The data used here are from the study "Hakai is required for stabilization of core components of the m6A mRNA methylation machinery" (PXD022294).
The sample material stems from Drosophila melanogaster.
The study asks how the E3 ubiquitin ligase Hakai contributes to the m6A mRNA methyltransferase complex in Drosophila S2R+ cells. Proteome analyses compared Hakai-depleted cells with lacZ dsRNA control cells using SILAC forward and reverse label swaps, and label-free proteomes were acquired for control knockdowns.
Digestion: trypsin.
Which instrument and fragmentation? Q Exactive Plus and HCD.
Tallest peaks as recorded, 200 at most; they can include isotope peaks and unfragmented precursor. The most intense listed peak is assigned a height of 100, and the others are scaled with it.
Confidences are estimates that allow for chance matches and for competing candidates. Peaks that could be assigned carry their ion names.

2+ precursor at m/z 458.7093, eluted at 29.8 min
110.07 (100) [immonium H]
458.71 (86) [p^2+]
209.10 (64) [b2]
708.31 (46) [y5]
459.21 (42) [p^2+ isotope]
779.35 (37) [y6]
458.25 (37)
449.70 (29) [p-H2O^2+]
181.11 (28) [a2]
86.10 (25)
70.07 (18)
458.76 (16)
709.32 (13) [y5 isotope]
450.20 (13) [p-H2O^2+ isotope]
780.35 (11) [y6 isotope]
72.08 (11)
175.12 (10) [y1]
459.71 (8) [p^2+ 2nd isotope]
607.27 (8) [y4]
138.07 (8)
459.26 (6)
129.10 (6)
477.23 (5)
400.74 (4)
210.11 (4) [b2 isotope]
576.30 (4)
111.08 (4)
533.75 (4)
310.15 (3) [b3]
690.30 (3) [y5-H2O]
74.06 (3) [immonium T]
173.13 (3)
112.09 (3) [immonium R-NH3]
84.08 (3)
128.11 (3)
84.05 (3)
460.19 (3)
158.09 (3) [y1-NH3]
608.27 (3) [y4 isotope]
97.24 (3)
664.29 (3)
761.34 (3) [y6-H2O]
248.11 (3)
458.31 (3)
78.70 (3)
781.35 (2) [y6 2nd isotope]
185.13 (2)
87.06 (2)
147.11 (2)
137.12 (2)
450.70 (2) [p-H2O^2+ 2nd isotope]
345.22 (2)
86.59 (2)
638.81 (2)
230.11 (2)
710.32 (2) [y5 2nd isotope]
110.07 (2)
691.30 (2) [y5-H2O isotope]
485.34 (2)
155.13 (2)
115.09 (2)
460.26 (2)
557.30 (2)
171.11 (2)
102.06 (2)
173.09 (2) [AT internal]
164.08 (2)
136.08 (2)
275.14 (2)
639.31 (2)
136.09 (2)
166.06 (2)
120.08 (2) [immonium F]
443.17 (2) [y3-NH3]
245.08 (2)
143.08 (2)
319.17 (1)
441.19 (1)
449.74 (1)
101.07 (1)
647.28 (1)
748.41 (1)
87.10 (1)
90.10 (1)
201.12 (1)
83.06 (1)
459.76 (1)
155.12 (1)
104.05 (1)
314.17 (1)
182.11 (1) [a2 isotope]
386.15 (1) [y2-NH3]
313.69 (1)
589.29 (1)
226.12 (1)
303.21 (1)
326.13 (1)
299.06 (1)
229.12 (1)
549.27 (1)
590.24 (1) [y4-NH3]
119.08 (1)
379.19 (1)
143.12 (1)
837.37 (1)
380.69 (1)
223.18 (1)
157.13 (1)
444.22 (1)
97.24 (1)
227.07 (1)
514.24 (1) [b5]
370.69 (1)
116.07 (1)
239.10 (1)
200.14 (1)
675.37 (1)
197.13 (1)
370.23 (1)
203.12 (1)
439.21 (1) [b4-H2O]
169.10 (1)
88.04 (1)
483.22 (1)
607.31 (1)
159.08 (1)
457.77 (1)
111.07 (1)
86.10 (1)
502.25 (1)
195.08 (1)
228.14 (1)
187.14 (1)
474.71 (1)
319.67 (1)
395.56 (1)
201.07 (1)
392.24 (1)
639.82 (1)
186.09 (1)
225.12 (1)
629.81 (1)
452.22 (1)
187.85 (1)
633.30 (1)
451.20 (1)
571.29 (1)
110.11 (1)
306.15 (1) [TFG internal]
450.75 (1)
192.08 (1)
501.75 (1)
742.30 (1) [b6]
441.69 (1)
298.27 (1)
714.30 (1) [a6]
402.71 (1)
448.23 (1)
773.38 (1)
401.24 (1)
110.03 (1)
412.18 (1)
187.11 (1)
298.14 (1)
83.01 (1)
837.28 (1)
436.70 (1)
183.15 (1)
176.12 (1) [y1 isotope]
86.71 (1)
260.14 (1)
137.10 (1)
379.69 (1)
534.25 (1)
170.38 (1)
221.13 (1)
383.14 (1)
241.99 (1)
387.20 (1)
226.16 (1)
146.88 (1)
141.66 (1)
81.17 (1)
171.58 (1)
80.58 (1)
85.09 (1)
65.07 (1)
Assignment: HATFGC(+125.05)R - 98%
Modifications: N-ethylmaleimide on C6 | Formula: C39H57N13O11S | Calculated mass: 915.4021 Da | Mass error: +2.1 ppm | Explained intensity: 64% | Protein match: Complex I assembly factor Egm, mitochondrial (Egm, Q5U117) | Residues: 280-286 | Precursor neutral mass: 915.404 Da